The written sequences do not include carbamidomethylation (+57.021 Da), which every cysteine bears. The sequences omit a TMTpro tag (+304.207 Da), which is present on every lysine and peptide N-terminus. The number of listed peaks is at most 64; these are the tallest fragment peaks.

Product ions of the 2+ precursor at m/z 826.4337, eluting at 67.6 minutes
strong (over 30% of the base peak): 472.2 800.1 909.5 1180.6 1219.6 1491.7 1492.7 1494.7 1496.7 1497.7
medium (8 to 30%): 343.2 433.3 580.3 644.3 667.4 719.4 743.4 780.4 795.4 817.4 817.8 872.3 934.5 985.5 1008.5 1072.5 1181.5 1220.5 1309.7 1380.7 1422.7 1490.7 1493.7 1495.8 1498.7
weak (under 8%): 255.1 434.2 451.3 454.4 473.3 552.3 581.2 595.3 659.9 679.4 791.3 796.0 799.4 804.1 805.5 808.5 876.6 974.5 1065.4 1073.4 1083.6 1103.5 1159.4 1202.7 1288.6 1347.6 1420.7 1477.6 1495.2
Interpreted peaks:
343.2: y3
472.2: y4
644.3: y6
743.4: y7
872.3: y8
985.5: y9
1072.5: y10
1219.6: y11
433.3: b1
580.3: b2
667.4: b3
780.4: b4
909.5: b5
1008.5: b6
1180.6: b8
1309.7: b9
1380.7: b10
1477.6: b11
255.1: y2-NH3
454.4: y4-H2O
1202.7: y11-NH3
552.3: a2
817.4: p-H2O++
434.2: b1 13C
473.3: y4 13C
581.2: b2 13C
1073.4: y10 13C
1181.5: b8 13C
1220.5: y11 13C
Proposed peptides:
#1 QFSIEVGDEAPR (99%)
PTMs: only the fixed ones | Elemental formula: C66[13C]7H115N17[15N]2O24 | Theoretical neutral mass: 1650.8538 Da | Error: -0.6 ppm | Explained intensity: 52% | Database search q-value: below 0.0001 | Source protein: Serine-protein kinase RsbW (KY5_4361, A0A291QCE6) | Residues whose order the peaks leave open: G7-D8

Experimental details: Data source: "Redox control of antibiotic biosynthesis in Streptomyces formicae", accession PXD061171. Sample species: Streptomyces formicae. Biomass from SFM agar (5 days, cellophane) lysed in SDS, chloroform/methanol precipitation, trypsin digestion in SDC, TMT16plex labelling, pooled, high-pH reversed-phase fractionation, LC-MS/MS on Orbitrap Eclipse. Recorded for this sample: material: whole-cell biomass; medium: SFM agar; time: 5 days growth. For digestion, trypsin was used. Fragmentation: CID; instrument: Orbitrap Eclipse. The fragment scans are low resolution (about ±0.5 m/z).